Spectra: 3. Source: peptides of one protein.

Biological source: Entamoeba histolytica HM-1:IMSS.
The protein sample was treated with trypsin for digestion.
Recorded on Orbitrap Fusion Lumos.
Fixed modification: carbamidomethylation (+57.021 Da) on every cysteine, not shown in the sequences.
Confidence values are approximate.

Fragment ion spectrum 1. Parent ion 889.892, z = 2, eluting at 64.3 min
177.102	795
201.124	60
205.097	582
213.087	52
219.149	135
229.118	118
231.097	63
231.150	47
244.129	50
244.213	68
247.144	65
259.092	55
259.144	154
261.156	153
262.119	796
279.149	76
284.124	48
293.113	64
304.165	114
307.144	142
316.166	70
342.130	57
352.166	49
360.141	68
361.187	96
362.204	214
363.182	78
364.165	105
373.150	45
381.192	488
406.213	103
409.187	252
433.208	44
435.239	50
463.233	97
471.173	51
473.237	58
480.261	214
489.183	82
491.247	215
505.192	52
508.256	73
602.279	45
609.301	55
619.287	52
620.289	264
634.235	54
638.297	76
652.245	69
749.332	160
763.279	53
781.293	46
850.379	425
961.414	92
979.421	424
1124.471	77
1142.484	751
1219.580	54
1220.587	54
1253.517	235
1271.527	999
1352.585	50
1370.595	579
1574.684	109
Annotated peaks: a2 = 177.10, internal-VE-CO = 201.12, b2 = 205.10, internal-ET-H2O = 213.09, internal-FV-CO = 219.15, internal-VE = 229.12, internal-ET = 231.10, y2-NH3 = 244.13, internal-FV = 247.14, internal-EE = 259.09, y2 = 261.16, b3 = 262.12, internal-EY = 293.11, internal-GFV = 304.17, internal-ETE-H2O = 342.13, internal-FGF = 352.17, internal-ETE = 360.14, y3 = 362.20, a4 = 381.19, b4 = 409.19, internal-GFVE = 433.21, y4-H2O = 473.24, a5 = 480.26, internal-ETEE = 489.18, y4 = 491.25, b5 = 508.26, y5-H2O = 602.28, b6-H2O = 619.29, y5 = 620.29, y6 = 749.33, y7 = 850.38, y8-H2O = 961.41, y8 = 979.42, y9-H2O = 1124.47, y9 = 1142.48, y10-H2O = 1253.52, y10 = 1271.53, y11-H2O = 1352.59, y11 = 1370.60, y13 = 1574.68
Rank 1: GFGFVEYETEEETNK
Chance of being right: 0.99

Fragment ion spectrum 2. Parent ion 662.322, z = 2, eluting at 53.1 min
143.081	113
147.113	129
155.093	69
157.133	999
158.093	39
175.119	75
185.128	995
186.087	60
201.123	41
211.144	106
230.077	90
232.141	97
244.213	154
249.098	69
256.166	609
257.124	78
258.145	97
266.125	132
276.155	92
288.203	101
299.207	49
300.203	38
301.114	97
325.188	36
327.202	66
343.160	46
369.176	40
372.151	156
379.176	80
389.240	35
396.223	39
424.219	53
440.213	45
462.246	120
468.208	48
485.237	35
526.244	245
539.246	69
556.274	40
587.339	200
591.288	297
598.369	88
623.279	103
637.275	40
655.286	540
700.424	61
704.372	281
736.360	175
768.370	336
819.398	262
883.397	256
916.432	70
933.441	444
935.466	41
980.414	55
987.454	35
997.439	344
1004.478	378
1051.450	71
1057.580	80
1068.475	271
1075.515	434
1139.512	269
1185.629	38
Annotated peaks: internal-AA = 143.08, a2 = 157.13, y1-NH3 = 158.09, y1 = 175.12, b2 = 185.13, internal-AN = 186.09, internal-ND = 230.08, y2 = 232.14, b3 = 256.17, internal-AAN = 257.12, a4 = 299.21, internal-AND = 301.11, b4 = 327.20, internal-NDI = 343.16, internal-AAND = 372.15, y3 = 379.18, b5-NH3 = 424.22, y4-CH4SO = 462.25, y4 = 526.24, b6-NH3 = 539.25, b6 = 556.27, y5-CH4SO = 591.29, y5-H2O = 637.28, y5 = 655.29, y6-CH4SO = 704.37, y6 = 768.37, y7-CH4SO = 819.40, y7 = 883.40, y8-CH4SO = 933.44, y8-NH3 = 980.41, y8 = 997.44, y9-CH4SO = 1004.48, y9-NH3 = 1051.45, y9 = 1068.48, y10-CH4SO = 1075.52, y10 = 1139.51
Rank 1: ALAANDIEFM[+15.9949]GR
Chance of being right: 0.99
Looks chimeric with: HQELDIPTIEK/2 at m/z 661.85, with y1 = 147.11, b2 = 266.13, y2 = 276.16, y3 = 389.24, y5 = 587.34, b5 = 623.28, y6 = 700.42, b6 = 736.36, y9 = 1057.58, y10 = 1185.63

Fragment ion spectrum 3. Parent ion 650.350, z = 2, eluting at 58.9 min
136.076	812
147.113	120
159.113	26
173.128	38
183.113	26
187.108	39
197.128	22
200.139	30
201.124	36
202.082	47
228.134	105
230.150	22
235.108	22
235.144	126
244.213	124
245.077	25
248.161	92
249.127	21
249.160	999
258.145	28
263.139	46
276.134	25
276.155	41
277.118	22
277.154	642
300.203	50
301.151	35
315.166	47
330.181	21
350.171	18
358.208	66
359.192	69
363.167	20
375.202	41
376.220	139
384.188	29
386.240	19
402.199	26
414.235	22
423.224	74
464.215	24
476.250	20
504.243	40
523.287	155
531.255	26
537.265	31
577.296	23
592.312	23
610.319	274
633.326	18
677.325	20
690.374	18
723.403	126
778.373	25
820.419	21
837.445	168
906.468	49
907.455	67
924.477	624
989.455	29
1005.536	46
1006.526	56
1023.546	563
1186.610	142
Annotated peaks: Y immonium = 136.08, y1 = 147.11, internal-VS-CO = 159.11, internal-LS-CO = 173.13, internal-LS-H2O = 183.11, internal-VS = 187.11, internal-NL-CO = 200.14, internal-LS = 201.12, internal-SN = 202.08, internal-NL = 228.13, y2-H2O = 230.15, internal-SF = 235.11, internal-YV-CO = 235.14, y2 = 248.16, a2 = 249.16, internal-YV = 263.14, internal-FQ = 276.13, b2 = 277.15, internal-VSN = 301.15, internal-SNL = 315.17, internal-YVS = 350.17, b3-H2O = 358.21, y3-NH3 = 359.19, internal-SFQ = 363.17, b3 = 376.22, internal-SNLS = 402.20, internal-VSNL = 414.24, internal-YVSN = 464.22, internal-LSFQ = 476.25, y4 = 523.29, b5 = 577.30, y5-H2O = 592.31, y5 = 610.32, y6 = 723.40, y7-NH3 = 820.42, y7 = 837.45, b8-H2O = 906.47, b8-NH3 = 907.46, b8 = 924.48, y9-H2O = 1005.54, y9-NH3 = 1006.53, y9 = 1023.55, y10 = 1186.61
Rank 1: IYVSNLSFQTK
Chance of being right: 0.99

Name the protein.
Enhancer binding protein 2 (EBP2), putative (EHI_056380, C4M6Y8).

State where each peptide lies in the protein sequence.
IYVSNLSFQTK (4-14), GFGFVEYETEEETNK (42-56), ALAANDIEFMGR (57-68).

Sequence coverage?
A total of 38 of 219 residues (17%).